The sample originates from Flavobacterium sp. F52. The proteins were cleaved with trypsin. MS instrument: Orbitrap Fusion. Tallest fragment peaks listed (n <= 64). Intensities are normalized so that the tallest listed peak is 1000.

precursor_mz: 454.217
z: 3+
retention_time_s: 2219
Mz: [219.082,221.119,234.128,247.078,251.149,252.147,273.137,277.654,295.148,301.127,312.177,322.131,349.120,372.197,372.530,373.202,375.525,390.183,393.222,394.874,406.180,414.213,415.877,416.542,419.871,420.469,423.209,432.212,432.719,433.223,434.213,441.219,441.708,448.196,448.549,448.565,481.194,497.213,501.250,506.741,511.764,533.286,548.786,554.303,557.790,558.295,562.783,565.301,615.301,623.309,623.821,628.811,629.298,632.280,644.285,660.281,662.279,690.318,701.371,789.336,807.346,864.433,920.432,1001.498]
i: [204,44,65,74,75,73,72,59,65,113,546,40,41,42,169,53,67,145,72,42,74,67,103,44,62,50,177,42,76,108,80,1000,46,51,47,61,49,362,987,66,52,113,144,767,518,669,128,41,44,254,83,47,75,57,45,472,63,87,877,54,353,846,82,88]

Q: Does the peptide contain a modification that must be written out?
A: None.

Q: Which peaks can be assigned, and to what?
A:
  219.082 a2
  247.078 b2
  251.149 internal IH
  277.654 y4++
  295.148 y2-NH3
  301.127 internal HY
  312.177 y2
  372.197 y8+++
  414.213 internal IHY
  415.877 y9+++
  423.209 y3-H2O
  432.719 y6++
  441.219 y3
  448.196 internal HYF
  448.549 parent-NH3+++
  497.213 b4
  501.250 y7++
  548.786 y8-H2O++
  554.303 y4
  557.790 y8++
  558.295 y8++ isotope
  623.309 y9++
  632.280 a5
  660.281 b5
  701.371 y5
  789.336 b6-H2O
  807.346 b6
  864.433 y6
  920.432 b7
  1001.498 y7

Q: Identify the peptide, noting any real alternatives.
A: DMIHYFIEHR (0.99)